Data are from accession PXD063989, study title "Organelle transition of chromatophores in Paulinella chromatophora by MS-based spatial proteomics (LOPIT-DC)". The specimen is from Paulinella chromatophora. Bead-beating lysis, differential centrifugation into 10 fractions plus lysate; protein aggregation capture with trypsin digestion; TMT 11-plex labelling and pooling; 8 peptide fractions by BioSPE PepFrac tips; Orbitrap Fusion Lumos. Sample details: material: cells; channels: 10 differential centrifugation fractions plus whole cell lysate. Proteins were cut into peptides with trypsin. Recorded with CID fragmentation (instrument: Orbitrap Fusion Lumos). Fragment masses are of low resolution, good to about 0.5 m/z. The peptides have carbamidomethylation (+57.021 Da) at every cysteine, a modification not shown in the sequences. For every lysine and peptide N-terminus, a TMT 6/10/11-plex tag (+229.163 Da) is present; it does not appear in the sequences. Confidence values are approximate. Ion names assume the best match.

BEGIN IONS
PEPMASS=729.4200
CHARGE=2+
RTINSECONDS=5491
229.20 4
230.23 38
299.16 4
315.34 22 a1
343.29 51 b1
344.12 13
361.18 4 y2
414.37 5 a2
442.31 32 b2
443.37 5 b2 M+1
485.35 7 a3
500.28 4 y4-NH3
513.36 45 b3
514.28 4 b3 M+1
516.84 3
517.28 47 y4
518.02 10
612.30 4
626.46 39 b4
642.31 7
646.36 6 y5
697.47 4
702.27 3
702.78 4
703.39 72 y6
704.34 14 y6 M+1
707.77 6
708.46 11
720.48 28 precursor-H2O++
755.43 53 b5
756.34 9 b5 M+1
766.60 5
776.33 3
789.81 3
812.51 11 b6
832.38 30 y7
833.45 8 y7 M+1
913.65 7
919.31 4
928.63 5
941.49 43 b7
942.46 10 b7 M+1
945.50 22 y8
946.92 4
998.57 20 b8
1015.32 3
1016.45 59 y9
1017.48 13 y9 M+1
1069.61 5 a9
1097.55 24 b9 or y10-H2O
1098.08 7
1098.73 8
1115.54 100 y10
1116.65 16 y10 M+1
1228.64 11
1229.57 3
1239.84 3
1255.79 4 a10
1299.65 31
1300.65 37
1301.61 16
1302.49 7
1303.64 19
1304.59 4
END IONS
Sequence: IVAIEGEGVWR
Reliability: 0.99
Other contenders: none in contention
Modified residues: only the fixed ones
Chemical formula: C64[13C]4H109N16[15N]O18
Calculated mass: 1456.8241 Da
Mass error: +0.9 ppm
Intensity explained: 74%
Cleavages seen: 9 of 10